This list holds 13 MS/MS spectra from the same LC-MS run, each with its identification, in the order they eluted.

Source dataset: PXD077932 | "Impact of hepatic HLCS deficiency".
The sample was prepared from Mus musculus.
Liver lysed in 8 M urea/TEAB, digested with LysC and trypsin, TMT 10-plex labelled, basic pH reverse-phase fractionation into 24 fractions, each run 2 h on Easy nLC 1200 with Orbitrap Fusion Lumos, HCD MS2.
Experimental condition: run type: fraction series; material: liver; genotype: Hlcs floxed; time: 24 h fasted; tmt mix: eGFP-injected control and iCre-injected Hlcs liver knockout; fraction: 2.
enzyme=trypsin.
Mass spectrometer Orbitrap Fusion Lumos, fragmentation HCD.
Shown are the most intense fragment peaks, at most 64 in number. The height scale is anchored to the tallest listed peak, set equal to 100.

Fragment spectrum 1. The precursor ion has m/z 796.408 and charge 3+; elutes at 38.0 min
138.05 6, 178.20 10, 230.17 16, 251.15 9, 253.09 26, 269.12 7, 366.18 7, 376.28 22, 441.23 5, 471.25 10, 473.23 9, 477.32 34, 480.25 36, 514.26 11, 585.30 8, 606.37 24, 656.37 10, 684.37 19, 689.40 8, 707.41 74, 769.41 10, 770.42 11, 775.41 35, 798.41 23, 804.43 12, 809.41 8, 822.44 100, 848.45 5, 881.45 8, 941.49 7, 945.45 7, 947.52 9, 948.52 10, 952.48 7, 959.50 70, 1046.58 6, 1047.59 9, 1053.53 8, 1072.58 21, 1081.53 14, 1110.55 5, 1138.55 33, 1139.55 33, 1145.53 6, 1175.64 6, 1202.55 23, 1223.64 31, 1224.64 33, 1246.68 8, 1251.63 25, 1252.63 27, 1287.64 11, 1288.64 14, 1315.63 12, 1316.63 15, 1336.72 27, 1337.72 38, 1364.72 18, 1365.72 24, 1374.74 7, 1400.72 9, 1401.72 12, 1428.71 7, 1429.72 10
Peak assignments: [(376.28, "y1"), (477.32, "y2"), (606.37, "y3"), (707.41, "y4"), (822.44, "y5"), (959.50, "y6"), (480.25, "y6^2"), (1072.58, "y7"), (514.26, "b4"), (585.30, "b5"), (684.37, "b6"), (798.41, "b7"), (945.45, "b8"), (473.23, "b8^2"), (1145.53, "b10"), (1202.55, "b11"), (1315.63, "b12"), (1428.71, "b13"), (689.40, "y4-H2O"), (804.43, "y5-H2O"), (941.49, "y6-H2O"), (471.25, "y6-H2O^2"), (269.12, "b2-NH3"), (881.45, "b8-CH4SO"), (952.48, "b9-CH4SO"), (1081.53, "b10-CH4SO"), (1138.55, "b11-CH4SO"), (1251.63, "b12-CH4SO"), (1364.72, "b13-CH4SO"), (656.37, "a6"), (770.42, "a7"), (1287.64, "a12"), (1400.72, "a13"), (251.15, "IH internal"), (253.09, "HD internal"), (366.18, "IHD internal"), (230.17, "intact tag"), (1139.55, "b11-CH4SO M+1"), (1252.63, "b12-CH4SO M+1"), (1288.64, "a12 M+1"), (1316.63, "b12 M+1"), (1365.72, "b13-CH4SO M+1"), (1401.72, "a13 M+1"), (1429.72, "b13 M+1")]
Assignment: ERVEAVNM(ox)AEGIIHDTETK(tmt) (0.99)
Intensity explained: 76% | Bond coverage: 14 of 18

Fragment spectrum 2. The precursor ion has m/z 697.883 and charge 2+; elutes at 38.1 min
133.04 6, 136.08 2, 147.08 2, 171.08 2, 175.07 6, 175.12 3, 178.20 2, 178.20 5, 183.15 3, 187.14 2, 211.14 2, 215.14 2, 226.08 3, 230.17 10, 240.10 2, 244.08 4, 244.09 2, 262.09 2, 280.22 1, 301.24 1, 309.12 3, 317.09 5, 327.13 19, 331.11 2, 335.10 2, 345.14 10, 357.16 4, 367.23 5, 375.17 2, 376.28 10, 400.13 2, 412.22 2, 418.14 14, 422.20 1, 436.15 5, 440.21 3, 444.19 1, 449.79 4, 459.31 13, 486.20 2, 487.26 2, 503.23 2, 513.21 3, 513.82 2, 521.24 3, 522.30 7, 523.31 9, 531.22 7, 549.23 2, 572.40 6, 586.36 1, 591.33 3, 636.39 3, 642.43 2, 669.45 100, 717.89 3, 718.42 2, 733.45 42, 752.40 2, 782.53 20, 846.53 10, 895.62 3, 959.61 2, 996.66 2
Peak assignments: [(376.28, "y1"), (523.31, "y2"), (636.39, "y3"), (733.45, "y4"), (846.53, "y5"), (959.61, "y6"), (175.07, "b2"), (335.10, "b3"), (436.15, "b4"), (549.23, "b5"), (459.31, "y2-CH4SO"), (572.40, "y3-CH4SO"), (669.45, "y4-CH4SO"), (782.53, "y5-CH4SO"), (895.62, "y6-CH4SO"), (996.66, "y7-CH4SO"), (317.09, "b3-H2O"), (418.14, "b4-H2O"), (531.22, "b5-H2O"), (147.08, "a2"), (521.24, "a5"), (357.16, "C(cam)TI-H2O internal"), (375.17, "C(cam)TI internal"), (133.04, "C(cam) immonium"), (230.17, "intact tag")]
Assignment: SSC(cam)TIIPLM(ox)K(tmt) (0.99)
Intensity explained: 71% | Bond coverage: 8 of 9

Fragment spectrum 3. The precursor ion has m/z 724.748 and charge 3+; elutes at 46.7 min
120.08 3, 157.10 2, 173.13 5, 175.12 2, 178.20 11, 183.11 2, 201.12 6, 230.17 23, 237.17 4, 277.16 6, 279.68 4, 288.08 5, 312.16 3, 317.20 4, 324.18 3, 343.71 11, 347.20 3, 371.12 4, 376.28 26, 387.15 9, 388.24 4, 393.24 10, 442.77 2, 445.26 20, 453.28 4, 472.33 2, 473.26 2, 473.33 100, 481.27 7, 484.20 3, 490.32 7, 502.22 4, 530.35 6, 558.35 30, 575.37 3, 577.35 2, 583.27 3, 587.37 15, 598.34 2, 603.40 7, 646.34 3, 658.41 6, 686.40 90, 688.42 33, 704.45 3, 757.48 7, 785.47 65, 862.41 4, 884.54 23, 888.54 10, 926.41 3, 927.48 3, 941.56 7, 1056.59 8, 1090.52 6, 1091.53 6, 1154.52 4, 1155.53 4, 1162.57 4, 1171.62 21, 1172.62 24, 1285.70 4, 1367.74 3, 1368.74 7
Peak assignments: [(376.28, "y1"), (473.33, "y2"), (237.17, "y2^2"), (587.37, "y3"), (688.42, "y4"), (888.54, "y6"), (317.20, "b1"), (388.24, "b2"), (445.26, "b3"), (558.35, "b4"), (686.40, "b5"), (785.47, "b6"), (884.54, "b7"), (941.56, "b8"), (1056.59, "b9"), (1171.62, "b10"), (1367.74, "b12-H2O"), (530.35, "a4"), (658.41, "a5"), (757.48, "a6"), (157.10, "VG internal"), (173.13, "TV-CO internal"), (183.11, "TV-H2O internal"), (201.12, "TV internal"), (288.08, "GDD internal"), (387.15, "VGDD internal"), (230.17, "intact tag"), (1172.62, "b10 M+1")]
Assignment: (tmt)-SAGIQVVGDDLTVTNPK(tmt) (0.99)
Intensity explained: 78% | Bond coverage: 15 of 16

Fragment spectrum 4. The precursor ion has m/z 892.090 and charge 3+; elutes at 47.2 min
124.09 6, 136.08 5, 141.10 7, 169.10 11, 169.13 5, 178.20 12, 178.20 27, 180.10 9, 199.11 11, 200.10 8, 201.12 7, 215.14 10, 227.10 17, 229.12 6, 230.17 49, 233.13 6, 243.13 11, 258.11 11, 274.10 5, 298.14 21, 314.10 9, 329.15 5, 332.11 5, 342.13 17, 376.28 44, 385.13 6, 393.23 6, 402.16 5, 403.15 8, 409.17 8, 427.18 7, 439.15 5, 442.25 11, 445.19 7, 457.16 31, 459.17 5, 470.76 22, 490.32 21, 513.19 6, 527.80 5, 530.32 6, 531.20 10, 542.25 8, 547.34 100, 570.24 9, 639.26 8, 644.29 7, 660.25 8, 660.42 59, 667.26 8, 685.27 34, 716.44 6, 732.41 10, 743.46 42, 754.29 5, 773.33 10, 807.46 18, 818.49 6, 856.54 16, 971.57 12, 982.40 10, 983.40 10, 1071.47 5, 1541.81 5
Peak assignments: [(376.28, "y1"), (490.32, "y2"), (547.34, "y3"), (660.42, "y4"), (807.46, "y5"), (243.13, "b2"), (445.19, "b4"), (644.29, "b6"), (773.33, "b7"), (530.32, "y3-NH3"), (743.46, "y5-CH4SO"), (856.54, "y6-CH4SO"), (971.57, "y7-CH4SO"), (427.18, "b4-H2O"), (215.14, "a2"), (274.10, "SDA internal"), (298.14, "EPA internal"), (314.10, "ESD-H2O internal"), (329.15, "AQE internal"), (332.11, "ESD internal"), (342.13, "PED internal"), (402.16, "SDAQ internal"), (403.15, "ESDA internal"), (457.16, "PEDD internal"), (459.17, "DDLD internal"), (570.24, "PEDDL internal"), (639.26, "PAEPED internal"), (685.27, "PEDDLD internal"), (230.17, "intact tag")]
Assignment: IESDAQEPAEPEDDLDIM(ox)LGNK(tmt) (0.90)
Intensity explained: 65% | Bond coverage: 9 of 21

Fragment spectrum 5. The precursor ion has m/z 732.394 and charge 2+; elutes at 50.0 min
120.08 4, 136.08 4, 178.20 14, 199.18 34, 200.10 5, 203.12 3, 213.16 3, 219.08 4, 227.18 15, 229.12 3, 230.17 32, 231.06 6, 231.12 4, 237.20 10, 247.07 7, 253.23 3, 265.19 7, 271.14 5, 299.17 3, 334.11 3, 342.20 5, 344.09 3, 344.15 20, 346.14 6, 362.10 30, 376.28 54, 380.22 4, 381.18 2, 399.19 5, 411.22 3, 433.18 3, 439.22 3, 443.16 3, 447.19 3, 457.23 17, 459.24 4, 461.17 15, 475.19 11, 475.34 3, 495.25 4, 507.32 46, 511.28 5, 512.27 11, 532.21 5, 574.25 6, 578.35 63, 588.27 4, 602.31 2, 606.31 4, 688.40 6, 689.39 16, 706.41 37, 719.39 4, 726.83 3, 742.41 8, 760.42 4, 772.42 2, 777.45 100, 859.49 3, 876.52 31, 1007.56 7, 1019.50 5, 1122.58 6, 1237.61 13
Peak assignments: [(376.28, "y1"), (507.32, "y2"), (578.35, "y3"), (706.41, "y4"), (777.45, "y5"), (876.52, "y6"), (1007.56, "y7"), (1122.58, "y8"), (1237.61, "y9"), (227.18, "b2"), (342.20, "b3"), (457.23, "b4"), (588.27, "b5"), (688.40, "y4-H2O"), (689.39, "y4-NH3"), (760.42, "y5-NH3"), (859.49, "y6-NH3"), (439.22, "b4-H2O"), (199.18, "a2"), (200.10, "AQ internal"), (203.12, "MV-CO internal"), (219.08, "DM-CO internal"), (229.12, "ID internal"), (231.06, "DD internal"), (231.12, "MV internal"), (247.07, "DM internal"), (271.14, "AQA internal"), (299.17, "VAQ internal"), (344.15, "IDD internal"), (346.14, "DMV internal"), (362.10, "DDM internal"), (461.17, "DDMV internal"), (475.19, "IDDM internal"), (230.17, "intact tag")]
Assignment: LIDDMVAQAMK(tmt) (0.99)
Intensity explained: 82% | Bond coverage: 9 of 10

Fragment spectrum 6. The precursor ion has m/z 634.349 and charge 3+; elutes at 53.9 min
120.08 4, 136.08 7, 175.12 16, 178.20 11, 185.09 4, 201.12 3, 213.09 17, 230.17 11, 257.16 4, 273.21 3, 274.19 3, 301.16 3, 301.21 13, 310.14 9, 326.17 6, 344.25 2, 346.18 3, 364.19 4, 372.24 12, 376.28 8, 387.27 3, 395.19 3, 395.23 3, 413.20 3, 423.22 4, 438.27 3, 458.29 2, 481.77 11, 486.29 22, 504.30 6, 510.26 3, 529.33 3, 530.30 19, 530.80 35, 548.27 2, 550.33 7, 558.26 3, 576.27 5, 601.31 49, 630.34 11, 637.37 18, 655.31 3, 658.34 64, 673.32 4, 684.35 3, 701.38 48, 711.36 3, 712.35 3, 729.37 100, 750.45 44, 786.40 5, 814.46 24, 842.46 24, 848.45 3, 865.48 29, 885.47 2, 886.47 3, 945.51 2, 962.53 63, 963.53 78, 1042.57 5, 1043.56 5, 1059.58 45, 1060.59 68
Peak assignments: [(175.12, "y1"), (274.19, "y2"), (387.27, "y3"), (550.33, "y4"), (637.37, "y5"), (750.45, "y6"), (865.48, "y7"), (962.53, "y8"), (481.77, "y8^2"), (1059.58, "y9"), (530.30, "y9^2"), (301.21, "b1"), (372.24, "b2"), (486.29, "b3"), (601.31, "b4"), (658.34, "b5"), (729.37, "b6"), (842.46, "b7"), (257.16, "y2-NH3"), (848.45, "y7-NH3"), (945.51, "y8-NH3"), (711.36, "b6-H2O"), (712.35, "b6-NH3"), (273.21, "a1"), (344.25, "a2"), (458.29, "a3"), (630.34, "a5"), (701.38, "a6"), (814.46, "a7"), (185.09, "PD-CO internal"), (201.12, "LS internal"), (213.09, "PD internal"), (310.14, "PPD internal"), (326.17, "PDL internal"), (346.18, "LSY-H2O internal"), (364.19, "LSY internal"), (413.20, "PDLS internal"), (423.22, "LPPD internal"), (510.26, "PPDLS internal"), (576.27, "PDLSY internal"), (673.32, "PPDLSY internal"), (136.08, "Y immonium"), (230.17, "intact tag")]
Assignment: (tmt)-AANN(deam)GALPPDLSYIVR (0.99)
Intensity explained: 74% | Bond coverage: 15 of 15

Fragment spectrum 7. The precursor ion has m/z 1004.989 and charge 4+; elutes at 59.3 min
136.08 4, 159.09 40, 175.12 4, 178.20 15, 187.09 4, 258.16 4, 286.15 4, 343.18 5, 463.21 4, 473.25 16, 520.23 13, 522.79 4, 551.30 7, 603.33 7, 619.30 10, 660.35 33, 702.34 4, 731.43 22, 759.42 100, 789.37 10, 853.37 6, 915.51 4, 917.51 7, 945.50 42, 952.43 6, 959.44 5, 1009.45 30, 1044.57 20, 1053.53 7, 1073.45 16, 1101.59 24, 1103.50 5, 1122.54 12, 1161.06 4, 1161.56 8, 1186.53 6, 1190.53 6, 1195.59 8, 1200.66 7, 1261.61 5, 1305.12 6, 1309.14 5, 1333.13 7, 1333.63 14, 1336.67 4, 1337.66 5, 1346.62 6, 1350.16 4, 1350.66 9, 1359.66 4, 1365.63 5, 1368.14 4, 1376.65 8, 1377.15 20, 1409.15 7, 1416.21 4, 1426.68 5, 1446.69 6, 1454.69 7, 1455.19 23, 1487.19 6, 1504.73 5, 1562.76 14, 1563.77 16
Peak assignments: [(175.12, "y1"), (463.21, "y3"), (520.23, "y4"), (619.30, "y5"), (853.37, "y7"), (1073.45, "y9"), (1186.53, "y10"), (603.33, "b4"), (660.35, "b5"), (759.42, "b6"), (945.50, "b7"), (1044.57, "b8"), (1101.59, "b9"), (1200.66, "b10"), (1195.59, "b22^2"), (286.15, "y2-NH3"), (702.34, "y6-CH4SO"), (789.37, "y7-CH4SO"), (952.43, "y8-CH4SO"), (1009.45, "y9-CH4SO"), (1122.54, "y10-CH4SO"), (1336.67, "y12-CH4SO"), (1562.76, "y14-CH4SO"), (1350.16, "b25-H2O^2"), (1350.66, "b25-NH3^2"), (731.43, "a6"), (917.51, "a7"), (343.18, "GVW internal"), (136.08, "Y immonium"), (159.09, "W immonium"), (1337.66, "y12-CH4SO M+1"), (1563.77, "y14-CH4SO M+1")]
Assignment: (tmt)-GTNTGVWVGVSGSEASEALSRDPETLLGYSM(ox)VGC(cam)QR via the M+1 peak (0.90)
Intensity explained: 68% | Bond coverage: 15 of 35

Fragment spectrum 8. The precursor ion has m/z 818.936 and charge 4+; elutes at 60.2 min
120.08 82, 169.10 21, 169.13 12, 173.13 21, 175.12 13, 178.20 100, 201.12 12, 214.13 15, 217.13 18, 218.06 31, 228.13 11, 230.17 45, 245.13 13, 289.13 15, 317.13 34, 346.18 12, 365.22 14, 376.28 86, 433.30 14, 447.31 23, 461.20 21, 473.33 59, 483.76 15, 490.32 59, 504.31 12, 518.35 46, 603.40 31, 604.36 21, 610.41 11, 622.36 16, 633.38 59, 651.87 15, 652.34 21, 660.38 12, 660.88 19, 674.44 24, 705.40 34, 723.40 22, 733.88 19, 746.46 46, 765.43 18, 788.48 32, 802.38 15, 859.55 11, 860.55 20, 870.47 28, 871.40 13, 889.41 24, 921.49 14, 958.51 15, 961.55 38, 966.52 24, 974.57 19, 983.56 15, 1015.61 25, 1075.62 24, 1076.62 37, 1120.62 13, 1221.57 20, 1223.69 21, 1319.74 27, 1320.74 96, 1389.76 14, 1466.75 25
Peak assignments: [(376.28, "y1"), (490.32, "y2"), (603.40, "y3"), (674.44, "y4"), (788.48, "y5"), (1015.61, "y7"), (201.12, "b2"), (723.40, "b8"), (705.40, "b8-H2O"), (173.13, "a2"), (365.22, "VPPA internal"), (120.08, "F immonium"), (230.17, "intact tag")]
Assignment: TVPPAVTGVTFLSGGQSEEEASINLNAINK(tmt) (0.90)
Intensity explained: 28% | Bond coverage: 8 of 29

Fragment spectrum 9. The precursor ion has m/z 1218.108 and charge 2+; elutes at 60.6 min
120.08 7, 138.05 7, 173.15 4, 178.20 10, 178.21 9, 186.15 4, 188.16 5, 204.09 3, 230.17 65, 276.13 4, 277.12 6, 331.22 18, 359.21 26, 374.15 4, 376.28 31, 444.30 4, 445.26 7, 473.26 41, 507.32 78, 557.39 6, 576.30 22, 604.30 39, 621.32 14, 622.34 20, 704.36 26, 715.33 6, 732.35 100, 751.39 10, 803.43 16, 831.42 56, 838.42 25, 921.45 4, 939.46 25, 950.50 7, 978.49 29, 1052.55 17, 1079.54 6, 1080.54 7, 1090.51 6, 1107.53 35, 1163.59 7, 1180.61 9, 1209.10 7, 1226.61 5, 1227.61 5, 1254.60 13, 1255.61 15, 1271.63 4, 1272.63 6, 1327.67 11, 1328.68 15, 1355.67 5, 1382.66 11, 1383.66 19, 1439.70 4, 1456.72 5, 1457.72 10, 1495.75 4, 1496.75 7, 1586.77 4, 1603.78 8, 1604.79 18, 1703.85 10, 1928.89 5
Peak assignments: [(376.28, "y1"), (507.32, "y2"), (622.34, "y3"), (751.39, "y4"), (838.42, "y5"), (939.46, "y6"), (1052.55, "y7"), (1180.61, "y8"), (1327.67, "y9"), (1456.72, "y10"), (1603.78, "y11"), (359.21, "b1"), (473.26, "b2"), (604.30, "b3"), (732.35, "b4"), (831.42, "b5"), (978.49, "b6"), (1107.53, "b7"), (1254.60, "b8"), (1382.66, "b9"), (1495.75, "b10"), (921.45, "y6-H2O"), (1163.59, "y8-NH3"), (1439.70, "y10-NH3"), (1586.77, "y11-NH3"), (715.33, "b4-NH3"), (1090.51, "b7-NH3"), (331.22, "a1"), (445.26, "a2"), (576.30, "a3"), (704.36, "a4"), (803.43, "a5"), (950.50, "a6"), (1079.54, "a7"), (1226.61, "a8"), (1209.10, "parent-NH3^2"), (276.13, "FQ internal"), (277.12, "FE internal"), (374.15, "NMQ internal"), (120.08, "F immonium"), (230.17, "intact tag"), (1080.54, "a7 M+1"), (1227.61, "a8 M+1"), (1255.61, "b8 M+1"), (1328.68, "y9 M+1"), (1383.66, "b9 M+1"), (1457.72, "y10 M+1"), (1496.75, "b10 M+1"), (1604.79, "y11 M+1")]
Assignment: (tmt)-ENMQVFEFQLTSEDMK(tmt) via the M+1 peak (0.99)
Intensity explained: 90% | Bond coverage: 15 of 15

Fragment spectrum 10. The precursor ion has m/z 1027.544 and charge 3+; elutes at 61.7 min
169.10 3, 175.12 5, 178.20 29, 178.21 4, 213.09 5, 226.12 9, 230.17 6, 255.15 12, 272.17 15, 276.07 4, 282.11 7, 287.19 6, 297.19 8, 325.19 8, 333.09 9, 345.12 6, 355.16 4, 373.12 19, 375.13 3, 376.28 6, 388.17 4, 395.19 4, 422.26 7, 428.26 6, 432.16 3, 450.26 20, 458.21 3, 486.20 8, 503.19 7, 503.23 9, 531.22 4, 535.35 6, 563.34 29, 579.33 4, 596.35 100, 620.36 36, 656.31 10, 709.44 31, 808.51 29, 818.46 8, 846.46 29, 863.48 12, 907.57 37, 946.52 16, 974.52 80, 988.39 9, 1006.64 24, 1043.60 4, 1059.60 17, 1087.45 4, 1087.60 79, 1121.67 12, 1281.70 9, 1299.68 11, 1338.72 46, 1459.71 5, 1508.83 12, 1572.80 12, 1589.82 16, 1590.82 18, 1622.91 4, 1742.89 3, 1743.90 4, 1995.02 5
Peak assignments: [(175.12, "y1"), (272.17, "y2"), (428.26, "y4"), (596.35, "y6"), (709.44, "y7"), (808.51, "y8"), (907.57, "y9"), (1006.64, "y10"), (1121.67, "y11"), (1281.70, "y12"), (1338.72, "y13"), (1508.83, "y14"), (287.19, "b1"), (450.26, "b2"), (563.34, "b3"), (620.36, "b4"), (846.46, "b6"), (974.52, "b7"), (1087.60, "b8"), (1299.68, "b10"), (1459.71, "b11"), (1572.80, "b12"), (1742.89, "b13"), (255.15, "y2-NH3"), (579.33, "y6-NH3"), (422.26, "a2"), (535.35, "a3"), (818.46, "a6"), (946.52, "a7"), (1059.60, "a8"), (169.10, "PA internal"), (213.09, "PD internal"), (226.12, "PAG internal"), (276.07, "DC(cam) internal"), (325.19, "PAGV internal"), (333.09, "GC(cam)D internal"), (355.16, "PEQ internal"), (373.12, "PDC(cam) internal"), (375.13, "C(cam)DV internal"), (388.17, "K(ac)GC(cam) internal"), (432.16, "GC(cam)DV internal"), (486.20, "LPDC(cam) internal"), (503.19, "K(ac)GC(cam)D internal"), (656.31, "PDC(cam)LK(ac) internal"), (230.17, "intact tag"), (1743.90, "b13 M+1")]
Assignment: (tmt)-GYLGPEQLPDC(cam)LK(ac)GC(cam)DVVVIPAGVPR (0.90)
Intensity explained: 84% | Bond coverage: 21 of 25

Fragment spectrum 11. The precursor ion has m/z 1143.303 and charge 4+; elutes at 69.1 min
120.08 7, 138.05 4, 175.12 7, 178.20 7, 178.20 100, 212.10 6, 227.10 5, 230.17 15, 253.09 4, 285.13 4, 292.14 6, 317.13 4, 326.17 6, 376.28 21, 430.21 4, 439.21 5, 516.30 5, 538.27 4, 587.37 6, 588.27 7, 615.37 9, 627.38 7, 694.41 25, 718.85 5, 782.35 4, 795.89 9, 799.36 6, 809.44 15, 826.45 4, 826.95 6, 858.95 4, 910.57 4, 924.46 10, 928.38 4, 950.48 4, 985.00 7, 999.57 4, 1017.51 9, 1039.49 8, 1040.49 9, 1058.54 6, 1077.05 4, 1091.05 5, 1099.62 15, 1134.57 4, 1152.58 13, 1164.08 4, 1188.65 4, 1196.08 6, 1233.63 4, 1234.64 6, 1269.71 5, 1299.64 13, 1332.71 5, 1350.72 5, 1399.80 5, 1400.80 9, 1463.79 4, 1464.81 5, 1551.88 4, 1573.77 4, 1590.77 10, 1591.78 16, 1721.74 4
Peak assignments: [(376.28, "y1"), (694.41, "y4"), (809.44, "y5"), (924.46, "y6"), (1039.49, "y7"), (1152.58, "y8"), (1299.64, "y9"), (718.85, "y10^2"), (1590.77, "y12"), (795.89, "y12^2"), (516.30, "b3"), (615.37, "b4"), (950.48, "b7"), (1350.72, "b11"), (1463.79, "b12"), (1196.08, "b20^2"), (1134.57, "y8-H2O"), (999.57, "b8-CH4SO"), (1233.63, "b10-H2O"), (1332.71, "b11-H2O"), (1399.80, "b12-CH4SO"), (587.37, "a4"), (292.14, "PGH internal"), (326.17, "PEV internal"), (439.21, "PGHF internal"), (588.27, "PEVFD internal"), (120.08, "F immonium"), (230.17, "intact tag"), (1040.49, "y7 M+1"), (1234.64, "b10-H2O M+1"), (1400.80, "b12-CH4SO M+1"), (1591.78, "y12 M+1")]
Assignment: (tmt)-GTQVM(ox)TSLTSVLHDSTEFPNPEVFDPGHFLDDN(deam)GNFK(tmt) via the M+2 peak (0.90)
Intensity explained: 51% | Bond coverage: 15 of 36

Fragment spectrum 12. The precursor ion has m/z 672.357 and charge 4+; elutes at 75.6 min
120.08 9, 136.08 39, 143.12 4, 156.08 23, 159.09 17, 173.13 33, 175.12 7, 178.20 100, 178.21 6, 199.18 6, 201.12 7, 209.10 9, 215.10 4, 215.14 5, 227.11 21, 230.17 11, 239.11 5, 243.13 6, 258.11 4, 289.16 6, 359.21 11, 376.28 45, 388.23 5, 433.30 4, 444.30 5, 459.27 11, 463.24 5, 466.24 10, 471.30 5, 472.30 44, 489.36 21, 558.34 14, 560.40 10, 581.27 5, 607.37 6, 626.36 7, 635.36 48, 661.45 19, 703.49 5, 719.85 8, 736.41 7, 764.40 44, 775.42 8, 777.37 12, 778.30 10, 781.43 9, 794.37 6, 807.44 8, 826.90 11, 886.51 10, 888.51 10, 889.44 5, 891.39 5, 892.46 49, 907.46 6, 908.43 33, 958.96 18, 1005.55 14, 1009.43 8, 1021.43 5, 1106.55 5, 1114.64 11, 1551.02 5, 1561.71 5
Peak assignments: [(156.08, "y1"), (227.11, "y2"), (463.24, "y4"), (775.42, "y7"), (888.51, "y8"), (359.21, "b1"), (472.30, "b2"), (635.36, "b3"), (764.40, "b4"), (892.46, "b5"), (1005.55, "b6"), (209.10, "y2-H2O"), (444.30, "a2"), (607.37, "a3"), (736.41, "a4"), (136.08, "Y immonium"), (230.17, "intact tag")]
Assignment: (tmt)-EIYEQLLEEGIDHLLAQHVAH (0.99)
Intensity explained: 39% | Bond coverage: 11 of 20

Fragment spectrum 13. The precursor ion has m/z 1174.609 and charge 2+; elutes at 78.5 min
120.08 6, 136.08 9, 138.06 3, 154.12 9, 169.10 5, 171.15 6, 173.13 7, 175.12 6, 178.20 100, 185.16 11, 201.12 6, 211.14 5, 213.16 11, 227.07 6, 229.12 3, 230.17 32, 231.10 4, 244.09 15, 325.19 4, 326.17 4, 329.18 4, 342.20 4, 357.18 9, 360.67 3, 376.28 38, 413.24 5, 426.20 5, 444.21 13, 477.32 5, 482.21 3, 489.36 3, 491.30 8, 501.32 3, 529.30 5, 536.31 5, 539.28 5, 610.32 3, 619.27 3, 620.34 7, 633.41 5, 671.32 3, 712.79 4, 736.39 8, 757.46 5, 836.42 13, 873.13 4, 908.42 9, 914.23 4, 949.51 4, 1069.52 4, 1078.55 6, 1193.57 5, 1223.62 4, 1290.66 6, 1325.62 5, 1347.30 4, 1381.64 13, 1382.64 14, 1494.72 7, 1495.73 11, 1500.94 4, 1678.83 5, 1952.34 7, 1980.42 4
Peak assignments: [(376.28, "y1"), (491.30, "y2"), (620.34, "y3"), (836.42, "y5"), (949.51, "y6"), (1078.55, "y7"), (1193.57, "y8"), (1381.64, "y10"), (1494.72, "y11"), (1678.83, "y13"), (201.12, "b2"), (329.18, "b3"), (444.21, "b4"), (426.20, "b4-H2O"), (539.28, "b5-H2O"), (173.13, "a2"), (342.20, "DII internal"), (357.18, "LQD internal"), (413.24, "DIIA internal"), (230.17, "intact tag"), (1382.64, "y10 M+1"), (1495.73, "y11 M+1")]
Assignment: SLQDIIAILGMDELSEEDK(tmt) (0.99)
Intensity explained: 41% | Bond coverage: 13 of 18